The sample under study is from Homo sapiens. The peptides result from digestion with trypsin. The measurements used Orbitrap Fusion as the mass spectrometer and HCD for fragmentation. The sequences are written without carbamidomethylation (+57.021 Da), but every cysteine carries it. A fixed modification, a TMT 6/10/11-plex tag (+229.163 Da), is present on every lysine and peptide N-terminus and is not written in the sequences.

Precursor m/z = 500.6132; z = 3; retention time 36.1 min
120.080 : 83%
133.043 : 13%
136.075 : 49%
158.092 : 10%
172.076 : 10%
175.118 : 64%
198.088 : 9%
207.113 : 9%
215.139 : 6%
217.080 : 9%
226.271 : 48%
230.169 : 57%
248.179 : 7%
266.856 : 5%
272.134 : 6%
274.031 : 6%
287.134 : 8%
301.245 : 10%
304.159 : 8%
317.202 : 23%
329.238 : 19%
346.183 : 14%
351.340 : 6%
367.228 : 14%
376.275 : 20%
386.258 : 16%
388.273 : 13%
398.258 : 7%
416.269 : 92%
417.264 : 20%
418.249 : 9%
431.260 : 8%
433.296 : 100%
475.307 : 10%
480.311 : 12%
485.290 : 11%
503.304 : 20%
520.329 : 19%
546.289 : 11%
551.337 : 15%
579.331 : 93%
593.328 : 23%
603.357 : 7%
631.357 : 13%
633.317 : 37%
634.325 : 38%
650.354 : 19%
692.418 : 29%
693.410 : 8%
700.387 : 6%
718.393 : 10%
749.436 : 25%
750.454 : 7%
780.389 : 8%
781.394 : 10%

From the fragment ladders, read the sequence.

Precursor m/z = 500.6132, charge = 3+, neutral mass = 1498.818 Da.

Start at 19.018 (water plus a proton) and follow the y series from the C-terminus:
y1 376.275: +357.257 = K(+229.16)
y2 433.296: +57.021 = G
y3 593.328: +160.032 = C(+57.02)
y4 650.354: +57.026 = G
Between the last y ion and the whole peptide (MH+): 849.47 = residues left unassigned

From a start of one proton (1.007), the b ions read from the N-terminal end:
b1 317.202: +316.195 = S with the terminal +229.16
b2 416.269: +99.067 = V
b3 579.331: +163.062 = Y
b4 692.418: +113.087 = L/I
b5 749.436: +57.018 = G

Across the two ladders, b 749.436 to the complement of y 650.354: 101.04 = T

The assignment is SVYLGTGCGK, and calculation gives its mass as 1498.822 Da. The ladders do not distinguish L from I.

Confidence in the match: 99%
Explained peaks:
133.043	immonium C(cam)
136.075	immonium Y
230.169	intact tag
317.202	b1
376.275	y1
388.273	a2
398.258	b2-H2O
416.269	b2
433.296	y2
551.337	a3
579.331	b3
593.328	y3
633.317	y4-NH3
650.354	y4
692.418	b4
749.436	b5